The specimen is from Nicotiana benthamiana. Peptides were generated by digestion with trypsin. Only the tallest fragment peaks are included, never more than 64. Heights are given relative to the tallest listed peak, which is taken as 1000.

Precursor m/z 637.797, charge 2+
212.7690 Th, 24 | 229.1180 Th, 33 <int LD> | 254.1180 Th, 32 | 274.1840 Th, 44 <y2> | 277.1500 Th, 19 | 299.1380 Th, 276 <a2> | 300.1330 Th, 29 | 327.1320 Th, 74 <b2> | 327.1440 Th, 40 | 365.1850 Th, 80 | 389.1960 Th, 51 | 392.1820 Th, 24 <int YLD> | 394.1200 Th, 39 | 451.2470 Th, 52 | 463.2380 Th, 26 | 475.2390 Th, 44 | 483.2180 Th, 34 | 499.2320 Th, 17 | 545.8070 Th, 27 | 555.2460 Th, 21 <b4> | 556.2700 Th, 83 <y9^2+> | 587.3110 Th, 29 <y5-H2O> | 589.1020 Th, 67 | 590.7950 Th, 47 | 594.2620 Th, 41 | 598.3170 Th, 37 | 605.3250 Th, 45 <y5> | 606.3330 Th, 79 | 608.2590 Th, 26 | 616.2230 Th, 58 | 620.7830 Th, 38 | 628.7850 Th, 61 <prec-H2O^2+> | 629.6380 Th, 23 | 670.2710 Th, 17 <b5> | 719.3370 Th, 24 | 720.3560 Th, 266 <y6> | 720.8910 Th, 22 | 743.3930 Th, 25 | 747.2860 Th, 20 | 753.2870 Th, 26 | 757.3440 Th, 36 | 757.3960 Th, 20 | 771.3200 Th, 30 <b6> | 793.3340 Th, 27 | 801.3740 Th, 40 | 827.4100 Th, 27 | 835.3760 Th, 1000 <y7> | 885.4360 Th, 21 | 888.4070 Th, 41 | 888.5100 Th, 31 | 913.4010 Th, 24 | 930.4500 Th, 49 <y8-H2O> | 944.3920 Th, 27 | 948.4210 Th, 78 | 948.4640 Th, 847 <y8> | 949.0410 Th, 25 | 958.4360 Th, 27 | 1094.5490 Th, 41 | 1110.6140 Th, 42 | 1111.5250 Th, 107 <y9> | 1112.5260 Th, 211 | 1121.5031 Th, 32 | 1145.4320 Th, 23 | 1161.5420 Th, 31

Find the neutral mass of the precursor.
It comes to 1273.579 Da, via (m/z − 1.00728) × 2.

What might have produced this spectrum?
{"YYLDDTTEVR": "firm, 99%"}

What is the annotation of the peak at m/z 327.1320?
Assignment for m/z 327.1320: b2, i.e. the first 2 residues (YY), charge 1+.

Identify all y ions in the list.
y2, y5, y6, y7, y8 and y9.